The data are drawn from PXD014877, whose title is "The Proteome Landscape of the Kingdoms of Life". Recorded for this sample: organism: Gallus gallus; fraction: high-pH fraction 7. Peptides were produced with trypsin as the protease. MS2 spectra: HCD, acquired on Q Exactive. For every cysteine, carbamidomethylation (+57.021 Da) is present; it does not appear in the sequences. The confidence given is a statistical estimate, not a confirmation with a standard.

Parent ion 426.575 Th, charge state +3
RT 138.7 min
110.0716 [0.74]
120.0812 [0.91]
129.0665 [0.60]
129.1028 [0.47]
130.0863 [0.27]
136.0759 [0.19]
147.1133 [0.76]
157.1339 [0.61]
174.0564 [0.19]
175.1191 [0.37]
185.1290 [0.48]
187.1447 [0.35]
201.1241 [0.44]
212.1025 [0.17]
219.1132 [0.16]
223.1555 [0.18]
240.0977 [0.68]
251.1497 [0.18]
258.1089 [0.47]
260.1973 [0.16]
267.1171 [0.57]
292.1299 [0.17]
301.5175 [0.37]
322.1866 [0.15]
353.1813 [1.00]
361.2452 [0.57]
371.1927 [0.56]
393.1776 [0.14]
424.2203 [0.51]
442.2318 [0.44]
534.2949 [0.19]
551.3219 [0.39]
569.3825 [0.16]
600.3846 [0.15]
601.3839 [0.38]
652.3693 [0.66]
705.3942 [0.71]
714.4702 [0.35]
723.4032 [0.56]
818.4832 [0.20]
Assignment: EQLALATW(kyn)TIK
P(correct): 90%
Molecular formula: C58H96N14O18
Share of listed intensity explained: 60%
Cleavages seen: 9 of 10
From protein: Transferrin receptor protein 1 (TFRC, Q90997)
Residues: 749-759
Species: Gallus gallus
Residues the ladder does not order: E1-Q2
Annotation:
147.1133 → y1
260.1973 → y2
361.2452 → y3
551.3219 → y4
652.3693 → y5
723.4032 → y6
258.1089 → b2
371.1927 → b3
442.2318 → b4
129.1028 → y1-H2O
130.0863 → y1-NH3
534.2949 → y4-NH3
705.3942 → y6-H2O
818.4832 → y7-H2O
240.0977 → b2-H2O
353.1813 → b3-H2O
424.2203 → b4-H2O
157.1339 → LA-CO internal
185.1290 → LA internal
292.1299 → TW(kyn) internal
393.1776 → TW(kyn)T internal